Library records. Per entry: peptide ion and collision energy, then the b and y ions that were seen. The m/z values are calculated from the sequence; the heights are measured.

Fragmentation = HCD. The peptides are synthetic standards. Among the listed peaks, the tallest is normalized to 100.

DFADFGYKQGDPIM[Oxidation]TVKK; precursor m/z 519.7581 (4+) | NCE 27
147.113	6	y1
263.103	33	b2
275.208	4	y2
311.683	2	y5 2+
334.140	8	b3
374.276	2	y3
416.752	69	y7 2+
449.167	3	b4
474.265	2	y8 2+
475.259	1	y12 3+
475.324	7	y4
494.266	7	y13 3+
502.776	3	y9 2+
543.289	34	y14 3+
566.805	3	y10 2+
581.631	30	y15 3+
605.310	100	y16 3+
622.359	29	y5
622.765	2	b11 2+
630.853	9	y11 2+
654.333	3	y17 3+
712.384	6	y12 2+
735.443	4	y6
740.895	34	y13 2+
814.429	23	y14 2+
832.496	21	y7
871.943	8	y15 2+
1004.544	3	y9

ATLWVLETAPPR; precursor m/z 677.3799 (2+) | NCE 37
173.092	8	b2
175.119	16	y1
272.172	16	y2
369.224	63	y3
440.262	20	y4
472.255	17	b4
541.309	40	y5
571.324	7	b5
670.352	44	y6
684.408	1	b6
783.436	100	y7
882.504	70	y8
1068.584	31	y9
1181.668	4	y10

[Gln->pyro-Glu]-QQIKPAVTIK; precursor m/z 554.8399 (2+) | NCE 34
147.113	65	y1
240.098	21	b2
260.197	31	y2
314.705	1	y6 2+
325.187	14	b6 2+
353.182	12	b3
361.245	30	y3
378.753	10	y7 2+
425.245	5	b8 2+
435.295	2	y8 2+
460.313	8	y4
481.277	5	b4
531.350	5	y5
578.330	3	b5
628.403	100	y6
649.367	13	b6
748.435	23	b7
756.498	18	y7
849.483	22	b8
869.582	3	y8
962.567	6	b9

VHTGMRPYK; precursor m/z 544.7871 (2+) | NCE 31
147.113	2	y1
237.135	76	b2
338.182	8	b3
407.229	4	y3
426.723	1	y7 2+
471.734	9	b8 2+
495.253	49	y8 2+
563.330	1	y4
682.345	2	b6
694.370	2	y5
751.392	27	y6
852.440	100	y7
942.461	1	b8
989.499	2	y8

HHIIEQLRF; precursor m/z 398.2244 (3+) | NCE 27
166.086	39	y1
194.608	8	b3 2+
251.150	10	b4 2+
275.125	80	b2
315.672	12	b5 2+
322.187	22	y2
379.701	5	b6 2+
388.209	99	b3
435.271	36	y3
501.293	28	b4
563.330	65	y4
630.336	13	b5
692.373	100	y5
805.457	5	y6

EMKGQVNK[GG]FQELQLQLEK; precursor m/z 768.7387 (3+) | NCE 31
147.113	50	y1
261.090	6	b2
276.155	17	y2
389.239	44	y3
446.207	16	b4
517.298	35	y4
574.265	20	b5
588.795	8	b9 2+
630.382	54	y5
673.334	28	b6
758.441	59	y6
787.377	19	b7
816.441	8	y12 2+
871.525	93	y7
894.459	7	b14 2+
958.488	15	b15 2+
1000.567	100	y8
1022.563	27	y16 2+
1029.515	15	b8
1128.626	68	y9
1275.694	38	y10

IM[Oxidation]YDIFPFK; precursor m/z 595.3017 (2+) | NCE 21
147.113	4	y1
261.127	51	b2
391.234	23	y3
424.190	8	b3
538.302	10	y4
538.760	25	y8 2+
651.386	9	y5
652.301	4	b5
766.413	16	y6
799.370	9	b6
929.477	100	y7
1076.512	16	y8

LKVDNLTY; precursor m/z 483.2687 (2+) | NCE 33
182.081	100	y1
242.186	13	b2
283.129	41	y2
341.255	6	b3
392.732	3	b7 2+
456.282	5	b4
570.325	25	b5
683.409	28	b6
784.456	13	b7
852.446	3	y7

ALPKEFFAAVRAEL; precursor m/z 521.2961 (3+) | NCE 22
132.102	7	y1
185.128	23	b2
329.698	6	y6 2+
365.216	3	y7 2+
417.231	4	b7 2+
438.751	3	y8 2+
452.750	5	b8 2+
488.283	8	y4
587.351	16	y5
658.388	30	y6
686.387	11	b6
689.380	100	y12 2+
715.893	16	b13 2+
729.425	17	y7
833.456	7	b7
904.493	6	b8

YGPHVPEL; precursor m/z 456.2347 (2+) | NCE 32
132.102	81	y1
221.092	11	b2
228.106	4	b4 2+
261.145	3	y2
277.640	9	b5 2+
318.145	2	b3
326.166	13	b6 2+
358.197	30	y3
390.687	4	b7 2+
455.204	46	b4
457.266	4	y4
554.272	100	b5
594.325	3	y5
651.325	11	b6
691.377	4	y6
748.399	5	y7
780.367	29	b7

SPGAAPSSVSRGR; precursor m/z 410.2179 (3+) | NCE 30
175.119	2	y1
185.092	7	b2
232.140	1	y2
242.114	4	b3
313.151	2	b4
374.707	1	y7 2+
423.233	31	y8 2+
458.752	22	y9 2+
494.270	18	y10 2+
522.781	100	y11 2+
527.767	1	b12 2+
571.307	5	y12 2+
748.406	1	y7
845.459	2	y8

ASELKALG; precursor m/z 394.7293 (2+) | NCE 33
159.076	91	b2
189.123	23	y2
260.160	9	y3
288.119	22	b3
388.255	100	y4
401.203	16	b4
501.340	99	y5
529.298	77	b5
600.335	54	b6
630.382	35	y6
717.414	28	y7

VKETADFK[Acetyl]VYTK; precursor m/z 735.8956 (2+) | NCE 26
147.113	6	y1
228.171	38	b2
248.160	11	y2
357.213	22	b3
411.224	18	y3
458.261	4	b4
510.292	11	y4
529.298	7	b5
644.325	10	b6
662.843	2	b11 2+
680.398	8	y5
686.361	70	y11 2+
791.393	3	b7
827.466	19	y6
942.493	23	y7
961.499	7	b8
1013.530	25	y8
1060.567	11	b9
1114.578	46	y9
1223.631	8	b10
1243.620	100	y10
1324.678	4	b11

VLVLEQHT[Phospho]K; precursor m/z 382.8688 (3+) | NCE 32
147.113	82	y1
213.160	100	b2
418.189	12	y6 2+
467.723	7	y7 2+
722.287	19	y5
835.371	32	y6